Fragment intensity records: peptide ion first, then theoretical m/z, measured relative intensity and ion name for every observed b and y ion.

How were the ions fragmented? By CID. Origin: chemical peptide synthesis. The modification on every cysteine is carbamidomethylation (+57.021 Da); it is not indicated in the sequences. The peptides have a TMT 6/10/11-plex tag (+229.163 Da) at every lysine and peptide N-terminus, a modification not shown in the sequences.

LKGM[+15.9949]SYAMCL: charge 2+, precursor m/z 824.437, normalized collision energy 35
* 292.1326;17.0 y2
* 343.2543;5.0 b1
* 423.1730;6.0 y3
* 494.2101;3.0 y4
* 496.3042;6.0 b5++
* 577.8358;19.0 b6++
* 613.3544;76.0 b7++
* 653.3138;2.0 y9++
* 657.2735;3.0 y5
* 678.8746;59.0 b8++
* 700.5121;14.0 b2
* 744.3055;42.0 y6
* 757.5336;6.0 b3
* 758.8900;100.0 b9++
* 904.5690;5.0 b4
* 948.3624;2.0 y8
* 991.6011;4.0 b5
* 1154.6644;8.0 b6
* 1225.7015;14.0 b7
* 1305.6202;6.0 y9
* 1356.7419;17.0 b8

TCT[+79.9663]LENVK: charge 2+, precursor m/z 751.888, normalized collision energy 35
* 331.2179;7.0 b1
* 376.2757;35.0 y1
* 475.3441;14.0 y2
* 491.2485;12.0 b2
* 586.7828;1.0 y7++
* 589.3871;35.0 y3
* 672.2626;10.0 b3
* 718.4297;43.0 y4
* 785.3466;3.0 b4
* 831.5137;100.0 y5
* 914.3892;29.0 b5
* 1012.5278;3.0 y6
* 1028.4321;9.0 b6
* 1127.5005;18.0 b7
* 1172.5583;2.0 y7

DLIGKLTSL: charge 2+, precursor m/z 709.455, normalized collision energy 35
* 345.1971;48.0 b1
* 458.2812;44.0 b2
* 493.3260;51.0 b5++
* 549.8680;69.0 b6++
* 571.3653;42.0 b3
* 600.3918;100.0 b7++
* 628.3867;11.0 b4
* 643.9078;71.0 b8++
* 790.5236;9.0 y5
* 847.5450;70.0 y6
* 960.6291;37.0 y7
* 985.6447;3.0 b5
* 1073.7131;37.0 y8
* 1098.7288;2.0 b6

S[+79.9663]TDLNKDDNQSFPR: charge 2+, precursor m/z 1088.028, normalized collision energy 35
* 419.2401;3.0 y3
* 432.2039;3.0 y7++
* 489.7174;9.0 y8++
* 498.2162;2.0 b2
* 506.2722;8.0 y4
* 613.2432;15.0 b3
* 634.3307;9.0 y5
* 656.8312;8.0 b7++
* 668.3464;6.0 y9++
* 714.3446;11.0 b8++
* 725.3678;7.0 y10++
* 726.3273;6.0 b4
* 748.3737;70.0 y6
* 771.3661;11.0 b9++
* 781.9099;41.0 y11++
* 835.3954;11.0 b10++
* 839.4233;7.0 y12++
* 840.3702;14.0 b5
* 863.4006;100.0 y7
* 878.9114;11.0 b11++
* 889.9471;22.0 y13++
* 952.4456;13.0 b12++
* 978.4276;23.0 y8
* 1000.9720;29.0 b13++
* 1197.6281;8.0 b6
* 1312.6550;21.0 b7
* 1335.6854;7.0 y9
* 1427.6820;13.0 b8
* 1449.7284;4.0 y10
* 1541.7249;2.0 b9
* 1562.8124;22.0 y11
* 1669.7834;2.0 b10
* 1677.8394;2.0 y12
* 1778.8871;4.0 y13
* 1903.8839;6.0 b12

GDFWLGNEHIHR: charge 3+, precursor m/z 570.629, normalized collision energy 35
* 175.1190;16.0 y1
* 281.6641;17.0 y4++
* 287.1917;1.0 b1
* 312.1779;40.0 y2
* 346.1854;3.0 y5++
* 402.2186;30.0 b2
* 403.2068;13.0 y6++
* 425.2619;42.0 y3
* 431.7176;37.0 y7++
* 488.2596;22.0 y8++
* 549.2870;50.0 b3
* 562.3209;37.0 y4
* 581.2993;2.0 y9++
* 643.3118;84.0 b9++
* 654.8334;21.0 y10++
* 691.3634;25.0 y5
* 699.8538;45.0 b10++
* 735.3663;100.0 b4
* 768.3833;66.0 b11++
* 805.4064;18.0 y6
* 848.4504;30.0 b5
* 862.4278;70.0 y7
* 905.4719;14.0 b6
* 975.5119;12.0 y8
* 1019.5148;7.0 b7
* 1148.5574;15.0 b8
* 1398.7003;2.0 b10

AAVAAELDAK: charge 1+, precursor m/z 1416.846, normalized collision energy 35
* 447.3128;36.0 y2
* 471.3128;17.0 b3
* 542.3500;21.0 b4
* 562.3398;10.0 y3
* 613.3871;21.0 b5
* 675.4238;15.0 y4
* 742.4297;47.0 b6
* 804.4664;10.0 y5
* 855.5137;22.0 b7
* 875.5035;15.0 y6
* 946.5406;20.0 y7
* 970.5406;100.0 b8
* 1041.5778;29.0 b9
* 1045.6091;10.0 y8
* 1116.6462;20.0 y9

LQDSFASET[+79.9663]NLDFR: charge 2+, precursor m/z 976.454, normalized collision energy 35
* 322.1874;59.0 y2
* 343.2543;35.0 b1
* 437.2143;7.0 y3
* 471.3128;16.0 b2
* 487.7026;15.0 y7++
* 531.2186;33.0 y8++
* 550.2984;8.0 y4
* 586.3398;100.0 b3
* 640.2714;4.0 y10++
* 664.3413;64.0 y5
* 673.3718;17.0 b4
* 741.3008;15.0 y12++
* 805.3301;25.0 y13++
* 820.4402;37.0 b5
* 845.3553;71.0 y6
* 891.4774;62.0 b6
* 978.5094;5.0 b7
* 1061.4299;22.0 y8
* 1107.5520;26.0 b8
* 1132.4670;73.0 y9
* 1279.5354;13.0 y10
* 1288.5660;4.0 b9
* 1366.5675;44.0 y11
* 1402.6089;8.0 b10
* 1481.5945;4.0 y12
* 1515.6930;17.0 b11
* 1609.6530;16.0 y13
* 1630.7200;47.0 b12
* 1777.7883;14.0 b13